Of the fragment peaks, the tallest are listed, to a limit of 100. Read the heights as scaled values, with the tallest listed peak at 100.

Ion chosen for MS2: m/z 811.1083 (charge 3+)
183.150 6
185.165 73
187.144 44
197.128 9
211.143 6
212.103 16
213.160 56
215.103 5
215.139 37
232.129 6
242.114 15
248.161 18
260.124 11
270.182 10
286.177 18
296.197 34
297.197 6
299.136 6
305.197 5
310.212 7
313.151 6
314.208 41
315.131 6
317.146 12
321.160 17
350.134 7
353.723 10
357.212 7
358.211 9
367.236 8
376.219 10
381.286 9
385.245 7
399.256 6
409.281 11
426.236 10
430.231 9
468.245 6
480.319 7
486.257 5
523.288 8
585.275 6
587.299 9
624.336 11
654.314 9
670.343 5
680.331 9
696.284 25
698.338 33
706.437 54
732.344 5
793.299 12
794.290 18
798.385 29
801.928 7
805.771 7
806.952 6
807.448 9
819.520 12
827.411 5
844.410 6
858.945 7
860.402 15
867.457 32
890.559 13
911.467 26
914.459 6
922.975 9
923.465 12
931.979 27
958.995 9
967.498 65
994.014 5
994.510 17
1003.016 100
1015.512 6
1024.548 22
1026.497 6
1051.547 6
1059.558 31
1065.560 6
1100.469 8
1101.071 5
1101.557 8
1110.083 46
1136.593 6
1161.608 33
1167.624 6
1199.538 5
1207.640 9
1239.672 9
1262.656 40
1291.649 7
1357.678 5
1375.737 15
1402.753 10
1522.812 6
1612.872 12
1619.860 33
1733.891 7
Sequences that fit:
1) VLTLAAENPFLTHLIC[Propionamide]TFQTK (fairly confident)
Modified residues: propionamide on C16
Chemical formula: C112H179N27O31S
Precursor error: +2.0 ppm
Share of listed intensity explained: 63%
Bonds covered: 18 of 20
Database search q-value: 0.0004
From protein: Protein kinase C delta type (PRKCD, Q05655)
Observed mass: 2430.303 Da
Labelled peaks: 1003.016 -> y17(2+); 185.165 -> a2; 967.498 -> y16(2+); 213.160 -> b2; 1110.083 -> y19(2+); 187.144 -> int. LT-28; 314.208 -> b3; 1262.656 -> y10; 215.139 -> int. LT; 296.197 -> b3-18; 1161.608 -> y9; 1619.860 -> y13; 867.457 -> y14(2+); 1059.558 -> y18(2+); 798.385 -> y6; 931.979 -> y15(2+); 911.467 -> y7; 1024.548 -> y8; 248.161 -> y2; 286.177 -> int. TLA; 994.510 -> y17-17(2+); 212.103 -> int. NP; 1375.737 -> y11; 923.465 -> y15-17(2+); 624.336 -> y5; 409.281 -> b4-18; 376.219 -> y3; 358.211 -> y3-18; 922.975 -> y15-18(2+); 197.128 -> int. LT-18; 523.288 -> y4; 357.212 -> int. TLAA; 801.928 -> y13-17(2+); 480.319 -> b5-18; 858.945 -> y14-17(2+); 1522.812 -> y12; 315.131 -> int. AEN; 1101.071 -> y19-18(2+); 994.014 -> y17-18(2+)

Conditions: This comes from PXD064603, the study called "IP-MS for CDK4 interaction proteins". The sample under study is from Homo sapiens. Experimental condition: strain: HEK-293T; material: cells; genotype: Flag empty vector; treatment: anti-Flag immunoprecipitation; time: 48 h after transfection; extract: Flag M2-agarose pull-down, SDS-PAGE. Protease: trypsin. Mass spectrometer Orbitrap Fusion Lumos, fragmentation HCD.